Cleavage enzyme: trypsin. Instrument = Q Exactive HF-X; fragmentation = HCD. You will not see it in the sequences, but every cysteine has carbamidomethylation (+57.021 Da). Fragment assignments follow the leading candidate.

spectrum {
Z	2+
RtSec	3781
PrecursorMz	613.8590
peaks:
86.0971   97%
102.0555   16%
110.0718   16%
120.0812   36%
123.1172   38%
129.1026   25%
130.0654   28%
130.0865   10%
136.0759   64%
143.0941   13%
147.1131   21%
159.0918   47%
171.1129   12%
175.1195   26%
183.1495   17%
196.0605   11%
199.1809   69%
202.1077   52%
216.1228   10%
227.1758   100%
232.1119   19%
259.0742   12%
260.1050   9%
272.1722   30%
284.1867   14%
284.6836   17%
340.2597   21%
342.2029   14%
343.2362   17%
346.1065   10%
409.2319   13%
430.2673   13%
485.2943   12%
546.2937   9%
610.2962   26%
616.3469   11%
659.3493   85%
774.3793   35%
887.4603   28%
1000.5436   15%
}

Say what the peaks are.
86.0971 immonium L/I, 175.1195 y1, 199.1809 a2, 227.1758 b2, 340.2597 b3, 342.2029 internal ILD, 659.3493 y6, 774.3793 y7, 887.4603 y8, 1000.5436 y9

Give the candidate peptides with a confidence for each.
LLILDPTSQAR (0.99)

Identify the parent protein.
signal-recognition-particle GTPase (PFfh, D8LN22), residues 456 to 466.

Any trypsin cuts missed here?
Missed sites: 0.

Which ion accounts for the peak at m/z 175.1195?
That's y1 at m/z 175.1195, in other words the last residue (R), charge 1+.